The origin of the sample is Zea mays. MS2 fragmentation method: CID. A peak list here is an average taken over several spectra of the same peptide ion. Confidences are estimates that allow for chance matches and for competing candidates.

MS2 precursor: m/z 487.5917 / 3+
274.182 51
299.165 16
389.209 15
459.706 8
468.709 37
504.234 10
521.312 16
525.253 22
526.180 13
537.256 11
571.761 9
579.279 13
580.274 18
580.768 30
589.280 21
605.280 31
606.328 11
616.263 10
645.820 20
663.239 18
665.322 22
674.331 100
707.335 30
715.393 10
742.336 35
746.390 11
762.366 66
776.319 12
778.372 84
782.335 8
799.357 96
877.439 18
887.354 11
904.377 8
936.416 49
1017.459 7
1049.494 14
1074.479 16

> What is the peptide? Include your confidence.
LGLQLHGHTDDVR 99%

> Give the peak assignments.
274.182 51 y2
299.165 16 GLQ internal
389.209 15 y3
459.706 8 y8-H2O++
468.709 37 y8++
504.234 10 y4
521.312 16 ?
525.253 22 y9++
526.180 13 ?
537.256 11 ?
571.761 9 ?
579.279 13 ?
580.274 18 y10-H2O++
580.768 30 y10-NH3++
589.280 21 y10++
605.280 31 y5
606.328 11 ?
616.263 10 ?
645.820 20 y11++
663.239 18 ?
665.322 22 y12-H2O++
674.331 100 y12++
707.335 30 ?
715.393 10 ?
742.336 35 y6
746.390 11 ?
762.366 66 ?
776.319 12 ?
778.372 84 ?
782.335 8 y7-NH3
799.357 96 y7
877.439 18 ?
887.354 11 ?
904.377 8 ?
936.416 49 y8
1017.459 7 ?
1049.494 14 y9
1074.479 16 ?

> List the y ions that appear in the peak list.
y2, y3, y4, y5, y6, y7, y8, y9, y10, y11 and y12.